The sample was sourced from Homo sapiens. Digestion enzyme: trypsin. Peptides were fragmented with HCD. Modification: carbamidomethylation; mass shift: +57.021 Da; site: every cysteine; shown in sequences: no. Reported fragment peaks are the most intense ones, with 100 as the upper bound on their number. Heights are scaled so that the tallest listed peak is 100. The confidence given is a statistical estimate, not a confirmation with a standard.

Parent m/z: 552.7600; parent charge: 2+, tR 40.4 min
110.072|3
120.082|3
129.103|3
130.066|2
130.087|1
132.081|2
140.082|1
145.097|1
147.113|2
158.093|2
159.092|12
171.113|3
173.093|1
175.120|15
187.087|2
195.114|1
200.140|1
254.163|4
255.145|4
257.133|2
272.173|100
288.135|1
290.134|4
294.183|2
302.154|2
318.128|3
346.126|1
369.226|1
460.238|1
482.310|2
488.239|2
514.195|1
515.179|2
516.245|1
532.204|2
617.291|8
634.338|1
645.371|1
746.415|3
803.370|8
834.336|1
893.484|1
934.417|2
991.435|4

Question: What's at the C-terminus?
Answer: It is arginine (R).

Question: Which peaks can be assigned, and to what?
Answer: {"y1": 175.12, "y2": 272.17, "y4": 516.25, "y5": 617.29, "y6": 803.37, "y7": 934.42, "y8": 991.44, "b2": 171.11, "b3": 302.15, "b4": 488.24, "y1-NH3": 158.09, "y2-H2O": 254.16, "y2-NH3": 255.15, "a4": 460.24, "internal WT": 288.14, "internal MW-CO": 290.13, "internal MW": 318.13, "internal TED": 346.13, "internal WTED": 532.20, "imm(W)": 159.09}

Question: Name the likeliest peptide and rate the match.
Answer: LGMWTEDPR [99%]

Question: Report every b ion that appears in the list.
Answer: b2, b3 and b4.

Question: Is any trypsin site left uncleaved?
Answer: Zero.